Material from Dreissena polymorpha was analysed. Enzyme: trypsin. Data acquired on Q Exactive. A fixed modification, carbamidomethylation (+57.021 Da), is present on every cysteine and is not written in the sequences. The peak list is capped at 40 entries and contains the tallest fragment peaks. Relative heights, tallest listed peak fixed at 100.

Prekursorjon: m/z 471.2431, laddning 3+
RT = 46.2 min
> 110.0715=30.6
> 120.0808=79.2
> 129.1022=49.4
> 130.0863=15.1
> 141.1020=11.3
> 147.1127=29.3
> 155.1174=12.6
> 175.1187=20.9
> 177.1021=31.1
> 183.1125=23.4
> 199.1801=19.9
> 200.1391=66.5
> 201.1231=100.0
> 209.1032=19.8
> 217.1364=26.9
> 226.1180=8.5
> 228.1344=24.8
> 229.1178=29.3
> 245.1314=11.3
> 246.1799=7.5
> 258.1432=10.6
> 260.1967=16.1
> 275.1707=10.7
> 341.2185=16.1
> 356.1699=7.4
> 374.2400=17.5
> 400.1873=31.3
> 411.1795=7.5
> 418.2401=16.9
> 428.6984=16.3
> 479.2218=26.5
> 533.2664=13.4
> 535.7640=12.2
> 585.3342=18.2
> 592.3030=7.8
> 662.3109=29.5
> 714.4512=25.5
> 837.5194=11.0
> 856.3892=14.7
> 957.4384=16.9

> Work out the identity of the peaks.
y1 (175.1187), y4 (418.2401), y5 (533.2664), y6 (662.3109), y7++ (400.1873), y8 (856.3892), y8++ (428.6984), y9 (957.4384), y9++ (479.2218), y10++ (535.7640), y11++ (592.3030), b2 (229.1178), a2 (201.1231), H immonium (110.0715)

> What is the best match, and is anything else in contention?
DLLLTGHEDGSVR (confidence 0.99)